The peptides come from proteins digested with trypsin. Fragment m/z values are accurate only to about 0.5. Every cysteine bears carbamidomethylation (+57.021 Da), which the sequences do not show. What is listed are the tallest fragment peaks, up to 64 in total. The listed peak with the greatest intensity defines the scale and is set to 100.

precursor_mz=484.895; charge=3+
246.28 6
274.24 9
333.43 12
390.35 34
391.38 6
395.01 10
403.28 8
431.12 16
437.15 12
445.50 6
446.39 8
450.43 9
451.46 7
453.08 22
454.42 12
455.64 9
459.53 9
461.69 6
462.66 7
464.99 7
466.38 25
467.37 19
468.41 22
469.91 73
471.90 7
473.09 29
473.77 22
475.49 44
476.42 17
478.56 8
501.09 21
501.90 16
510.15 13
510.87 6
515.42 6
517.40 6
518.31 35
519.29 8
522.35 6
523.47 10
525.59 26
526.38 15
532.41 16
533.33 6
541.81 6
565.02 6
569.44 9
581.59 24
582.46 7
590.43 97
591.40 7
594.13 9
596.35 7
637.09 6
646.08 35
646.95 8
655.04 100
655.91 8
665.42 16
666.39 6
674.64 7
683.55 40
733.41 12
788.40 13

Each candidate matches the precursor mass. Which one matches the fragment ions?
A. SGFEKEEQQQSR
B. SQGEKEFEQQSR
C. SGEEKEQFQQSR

Option C. Per candidate, the matched b and y ions number 10 for A, 11 for B and 16 for C.

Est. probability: 99%
Peaks accounted for: 390.35 y3 | 518.31 y4 | 665.42 y5 | 333.43 y5^2+ | 461.69 y7^2+ | 590.43 y9^2+ | 655.04 y10^2+ | 437.15 y10^3+ | 683.55 y11^2+ | 274.24 b3 | 403.28 b4 | 788.40 b7 | 395.01 b7^2+ | 468.41 b8^2+ | 532.41 b9^2+ | 596.35 b10^2+ | 523.47 b9-H2O^2+ | 391.38 y3 iso1 | 519.29 y4 iso1 | 666.39 y5 iso1